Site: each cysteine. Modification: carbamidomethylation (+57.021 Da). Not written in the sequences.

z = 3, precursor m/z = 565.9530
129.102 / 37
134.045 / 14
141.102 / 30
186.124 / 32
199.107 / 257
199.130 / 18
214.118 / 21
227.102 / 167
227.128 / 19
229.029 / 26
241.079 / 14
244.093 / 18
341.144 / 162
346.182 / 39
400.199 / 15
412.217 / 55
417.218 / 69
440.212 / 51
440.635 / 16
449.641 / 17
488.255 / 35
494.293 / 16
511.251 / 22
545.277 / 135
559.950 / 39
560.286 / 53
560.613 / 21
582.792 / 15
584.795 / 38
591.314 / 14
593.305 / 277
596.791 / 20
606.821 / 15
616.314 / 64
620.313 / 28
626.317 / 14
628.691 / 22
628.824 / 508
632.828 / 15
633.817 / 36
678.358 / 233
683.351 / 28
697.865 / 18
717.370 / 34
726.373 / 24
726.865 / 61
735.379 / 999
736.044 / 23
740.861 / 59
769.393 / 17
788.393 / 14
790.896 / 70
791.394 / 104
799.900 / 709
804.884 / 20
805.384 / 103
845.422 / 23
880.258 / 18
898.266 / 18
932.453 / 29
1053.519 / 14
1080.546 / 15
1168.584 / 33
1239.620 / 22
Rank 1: PENVAPRSGATAGAAGGRG
Confidence: 99%
Next best: none
Modified residues: none
Mass error: -4.5 ppm
Intensity explained: 85%
Bond coverage: 13 of 18
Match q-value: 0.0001
From protein: T-complex protein 1 subunit delta (CCT4, P50991)
Residues: 2-20
Observed mass: 1694.837 Da
Order taken from the database: P6-R7, A10-T11, G16-G19
Peak identities: 735.379 = y17 2+ | 799.900 = y18 2+ | 628.824 = y15 2+ | 593.305 = y14 2+ | 199.107 = a2 | 678.358 = y16 2+ | 227.102 = b2 | 341.144 = b3 | 545.277 = y7 | 791.394 = y18-NH3 2+ | 790.896 = y18-H2O 2+ | 417.218 = y5 | 616.314 = y8 | 726.865 = y17-NH3 2+ | 412.217 = a4 | 560.286 = p-H2O 3+ isotope | 440.212 = b4 | 559.950 = p-H2O 3+ | 346.182 = y4 | 584.795 = y14-NH3 2+ | 488.255 = y6 | 1168.584 = y14-NH3 | 186.124 = internal NV-CO | 932.453 = y12 | 620.313 = y15-NH3 2+ | 726.373 = y17-H2O 2+ | 845.422 = y11 | 511.251 = b5 | 1239.620 = y15-NH3 | 214.118 = internal NV | 244.093 = internal EN | 1080.546 = b11 | 788.393 = y10

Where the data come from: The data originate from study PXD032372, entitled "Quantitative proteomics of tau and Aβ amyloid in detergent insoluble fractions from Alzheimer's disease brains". In terms of species, the sample is from Homo sapiens. Digest: Lys-N. The peptide ions were fragmented by HCD; the mass spectrometer was Orbitrap Eclipse.